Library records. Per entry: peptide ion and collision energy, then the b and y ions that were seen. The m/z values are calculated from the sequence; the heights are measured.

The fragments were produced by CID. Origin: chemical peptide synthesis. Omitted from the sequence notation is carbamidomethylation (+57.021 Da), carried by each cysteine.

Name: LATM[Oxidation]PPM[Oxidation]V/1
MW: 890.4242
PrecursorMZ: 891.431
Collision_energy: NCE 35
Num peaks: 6
362.174 5 y3
459.227 100 y4
530.264 2 b5
606.263 10 y5
707.310 12 y6
774.352 5 b7

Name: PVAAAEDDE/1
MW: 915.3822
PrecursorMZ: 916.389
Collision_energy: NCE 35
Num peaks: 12
268.166 6 b3
339.203 14 b4
378.114 2 y3
410.240 19 b5
507.157 5 y4
539.282 42 b6
578.194 13 y5
649.231 25 y6
654.309 66 b7
720.268 37 y7
769.336 100 b8
819.337 2 y8

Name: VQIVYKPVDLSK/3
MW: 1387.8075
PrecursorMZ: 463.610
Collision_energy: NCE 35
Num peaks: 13
228.134 43 b2
329.692 11 y6(2+)
341.218 11 b3
347.229 7 y3
366.226 4 b6(2+)
393.740 4 y7(2+)
440.287 4 b4
475.271 7 y8(2+)
524.805 33 y9(2+)
581.348 100 y10(2+)
603.350 4 b5
645.377 37 y11(2+)
658.377 17 y6

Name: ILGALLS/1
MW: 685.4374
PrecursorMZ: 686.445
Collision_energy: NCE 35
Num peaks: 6
284.197 1 b3
355.234 19 b4
460.277 3 y5
468.318 56 b5
573.361 2 y6
581.402 100 b6

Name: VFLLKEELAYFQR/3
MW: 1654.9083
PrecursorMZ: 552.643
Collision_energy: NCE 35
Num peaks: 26
225.627 1 y3(2+)
247.144 13 b2
303.178 5 y2
307.158 11 y4(2+)
342.677 4 y5(2+)
360.228 5 b3
399.219 2 y6(2+)
450.246 26 y3
473.312 8 b4
486.792 9 b8(2+)
522.310 12 b9(2+)
592.309 6 y9(2+)
601.407 1 b5
603.842 12 b10(2+)
613.309 33 y4
648.851 20 y10(2+)
677.376 4 b11(2+)
684.346 12 y5
705.393 100 y11(2+)
741.406 2 b12(2+)
778.927 9 y12(2+)
797.430 2 y6
859.492 3 b7
972.576 6 b8
1043.614 11 b9
1206.677 1 b10

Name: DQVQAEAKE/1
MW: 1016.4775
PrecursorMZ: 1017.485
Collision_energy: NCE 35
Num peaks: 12
343.161 12 b3
347.193 9 y3
471.220 12 b4
476.235 6 y4
542.257 30 b5
547.272 37 y5
671.299 55 b6
675.331 17 y6
742.337 100 b7
774.399 20 y7
870.432 14 b8
902.458 91 y8

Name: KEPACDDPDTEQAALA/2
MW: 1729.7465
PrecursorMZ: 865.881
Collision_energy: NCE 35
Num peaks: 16
586.265 1 b5
629.748 1 b11(2+)
693.778 2 b12(2+)
701.292 13 b6
729.296 10 b13(2+)
764.815 36 b14(2+)
816.319 10 b7
821.357 100 b15(2+)
915.442 7 y9
1028.399 2 b9
1129.447 2 b10
1258.489 4 b11
1386.548 3 b12
1457.585 2 b13
1473.616 3 y14
1528.622 2 b14

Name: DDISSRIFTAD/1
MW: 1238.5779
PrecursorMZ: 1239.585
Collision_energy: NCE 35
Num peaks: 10
674.310 4 b6
722.383 1 y6
787.394 2 b7
809.415 2 y7
896.447 3 y8
934.463 2 b8
1009.531 100 y9
1035.510 2 b9
1106.548 24 b10
1124.558 60 y10

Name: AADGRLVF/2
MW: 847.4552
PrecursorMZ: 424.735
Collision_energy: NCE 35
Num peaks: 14
143.081 11 b2
166.086 52 y1
258.108 5 b3
265.155 5 y2
342.195 31 b7(2+)
353.698 6 y6(2+)
378.239 1 y3
389.216 6 y7(2+)
471.231 3 b5
584.315 8 b6
591.361 9 y5
683.383 100 b7
706.388 53 y6
777.425 2 y7

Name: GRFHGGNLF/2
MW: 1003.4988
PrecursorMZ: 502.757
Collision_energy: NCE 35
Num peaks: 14
166.086 2 y1
214.130 1 b2
279.170 3 y2
306.654 1 b6(2+)
361.198 2 b3
363.675 56 b7(2+)
393.213 2 y3
420.217 100 b8(2+)
474.246 3 y8(2+)
555.279 3 b5
612.300 2 b6
644.315 1 y6
726.343 9 b7
839.427 3 b8

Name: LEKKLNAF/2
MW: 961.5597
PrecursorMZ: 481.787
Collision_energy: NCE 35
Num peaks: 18
166.086 9 y1
237.123 8 y2
243.134 34 b2
296.676 1 y5(2+)
351.166 5 y3
360.724 32 y6(2+)
363.729 4 b6(2+)
371.229 3 b3
399.248 31 b7(2+)
425.245 15 y7(2+)
464.250 100 y4
499.324 7 b4
592.345 21 y5
612.408 11 b5
720.440 84 y6
726.451 8 b6
797.488 14 b7
849.483 10 y7

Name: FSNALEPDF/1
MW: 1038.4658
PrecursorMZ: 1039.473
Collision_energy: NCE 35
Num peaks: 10
378.166 5 y3
420.188 3 b4
507.209 9 y4
533.272 5 b5
620.293 2 y5
662.314 100 b6
691.330 1 y6
759.367 2 b7
805.373 3 y7
874.394 6 b8

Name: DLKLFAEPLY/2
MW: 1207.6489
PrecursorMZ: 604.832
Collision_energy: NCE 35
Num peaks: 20
182.081 6 y1
229.118 3 b2
295.165 4 y2
357.213 6 b3
392.218 73 y3
457.753 14 b8(2+)
470.297 11 b4
490.776 7 y8(2+)
514.295 18 b9(2+)
521.261 31 y4
547.318 8 y9(2+)
592.298 15 y5
617.366 25 b5
688.403 34 b6
739.366 9 y6
817.445 100 b7
852.450 20 y7
914.498 2 b8
980.545 11 y8
1027.582 41 b9